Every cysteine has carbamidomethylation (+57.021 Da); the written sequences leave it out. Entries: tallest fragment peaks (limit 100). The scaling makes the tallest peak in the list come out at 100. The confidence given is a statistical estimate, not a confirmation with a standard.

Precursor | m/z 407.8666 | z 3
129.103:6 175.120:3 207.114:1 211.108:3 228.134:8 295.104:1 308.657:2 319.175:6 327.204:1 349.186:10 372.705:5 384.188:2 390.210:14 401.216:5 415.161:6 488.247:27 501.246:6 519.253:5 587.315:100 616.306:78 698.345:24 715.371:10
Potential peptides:
- ENSFKPEAGSR, probability 0.99
Modified residues: none | Chemical formula: C51H80N16O19 | Monoisotopic mass: 1220.5786 Da | Precursor mass error: -0.5 ppm | Share of listed intensity explained: 37% | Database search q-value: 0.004 | Peptide ends: one end was not made by the enzyme | Order not fixed by the main ion series: E1-F4, G9-S10
Peak annotations:
  616.306 y6
  390.210 y4
  501.246 y5-H2O
  319.175 y3
  519.253 y5
  372.705 y7^2
  175.120 y1
  308.657 y6^2

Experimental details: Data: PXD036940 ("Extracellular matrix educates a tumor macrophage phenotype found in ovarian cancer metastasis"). The sample under study is from Homo sapiens. Experimental condition: clinical group: ovarian cancer metastasis; extract: ECM enrichment, urea solubilization, trypsin digest. The enzyme used for digestion was trypsin. Mass spectrometer used: Q Exactive.